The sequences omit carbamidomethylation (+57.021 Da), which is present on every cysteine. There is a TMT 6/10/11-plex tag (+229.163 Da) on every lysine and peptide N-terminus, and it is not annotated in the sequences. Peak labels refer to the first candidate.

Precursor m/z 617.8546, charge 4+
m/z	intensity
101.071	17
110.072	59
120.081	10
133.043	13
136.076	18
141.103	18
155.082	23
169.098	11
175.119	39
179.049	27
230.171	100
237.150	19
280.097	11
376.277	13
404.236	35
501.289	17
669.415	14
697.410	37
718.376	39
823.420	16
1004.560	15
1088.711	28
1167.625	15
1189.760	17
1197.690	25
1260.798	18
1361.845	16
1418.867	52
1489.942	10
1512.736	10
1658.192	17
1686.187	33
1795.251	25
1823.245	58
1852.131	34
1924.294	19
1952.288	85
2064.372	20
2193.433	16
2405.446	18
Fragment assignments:
179.049 → y1
280.097 → y2
823.420 → y5
1088.711 → b6
1189.760 → b7
1260.798 → b8
1361.845 → b9
1418.867 → b10
101.071 → Imm-Q
133.043 → Imm-C(cam)
230.171 → whole tag
Potential peptides:
* TLSSIKTATGVQGKETC, probability 0.99
Calculated monoisotopic mass: 2467.3925 Da; Precursor error: -1.3 ppm; Share of listed intensity explained: 30%; Bonds covered: 8 of 16; From protein: Rab GTPase-activating protein 1 (RABGAP1, Q9Y3P9); Position in protein: 1053-1069; Measured neutral mass: 2467.389 Da

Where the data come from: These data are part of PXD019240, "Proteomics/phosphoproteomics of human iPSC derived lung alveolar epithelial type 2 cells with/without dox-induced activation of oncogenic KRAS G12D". The sample comes from Homo sapiens. Recorded for this sample: strain: iPSC line with NKX2-1 GFP and SFTPC tdTomato reporters; material: iPSC-derived alveolar epithelial type 2 cells; genotype: doxycycline-inducible KRAS G12D in AAVS1; extract: whole proteome; tmt mix: doxycycline vs vehicle. Digestion protease: trypsin. Source instrument: Q Exactive HF-X. Multiply charged fragments may be listed at their singly charged m/z, since the data were charge-deconvoluted.